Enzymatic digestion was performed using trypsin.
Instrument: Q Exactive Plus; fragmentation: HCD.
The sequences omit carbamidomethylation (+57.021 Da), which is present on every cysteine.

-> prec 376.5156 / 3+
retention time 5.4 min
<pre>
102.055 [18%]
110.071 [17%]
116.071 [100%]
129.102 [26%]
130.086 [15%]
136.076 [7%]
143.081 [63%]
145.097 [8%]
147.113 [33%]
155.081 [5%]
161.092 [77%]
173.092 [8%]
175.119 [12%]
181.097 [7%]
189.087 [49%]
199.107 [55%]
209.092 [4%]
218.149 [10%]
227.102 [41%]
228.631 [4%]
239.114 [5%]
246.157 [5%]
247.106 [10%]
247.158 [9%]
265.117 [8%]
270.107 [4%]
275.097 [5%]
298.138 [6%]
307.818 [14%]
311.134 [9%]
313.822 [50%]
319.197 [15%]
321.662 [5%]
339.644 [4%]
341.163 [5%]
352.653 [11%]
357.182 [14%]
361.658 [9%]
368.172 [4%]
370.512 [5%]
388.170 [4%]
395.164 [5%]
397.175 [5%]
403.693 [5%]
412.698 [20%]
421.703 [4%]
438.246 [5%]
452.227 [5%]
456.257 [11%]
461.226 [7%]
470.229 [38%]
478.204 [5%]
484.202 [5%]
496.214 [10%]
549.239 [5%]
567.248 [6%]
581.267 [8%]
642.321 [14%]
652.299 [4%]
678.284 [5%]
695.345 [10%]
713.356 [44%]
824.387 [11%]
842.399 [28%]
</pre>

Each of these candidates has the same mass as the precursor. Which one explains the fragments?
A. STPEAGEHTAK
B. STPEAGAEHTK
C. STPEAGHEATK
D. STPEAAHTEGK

A, i.e. STPEAGEHTAK. Ion types: b and y; matched: 13 for A, 9 for B, 10 for C and 9 for D.

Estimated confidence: almost certain, 99%
Marked peaks: [(102.06, "immonium E"), (110.07, "immonium H"), (129.10, "y1-18"), (130.09, "y1-17"), (145.10, "int TA-28"), (147.11, "y1"), (155.08, "int TA-18"), (161.09, "a2"), (173.09, "int TA"), (181.10, "int TP-18"), (189.09, "b2"), (199.11, "int TP"), (209.09, "int PE-18"), (218.15, "y2"), (227.10, "int PE"), (228.63, "y4^2"), (239.11, "int HT"), (298.14, "int PEA"), (313.82, "y9^3"), (319.20, "y3"), (321.66, "y6^2"), (357.18, "y7^2"), (370.51, "parent-18^3"), (395.16, "int AGEH"), (397.18, "b4-18"), (412.70, "y8-18^2"), (421.70, "y8^2"), (438.25, "y4-18"), (456.26, "y4"), (461.23, "y9-18^2"), (470.23, "y9^2"), (484.20, "int PEAGE"), (642.32, "y6"), (695.35, "y7-18"), (713.36, "y7"), (824.39, "y8-18"), (842.40, "y8")]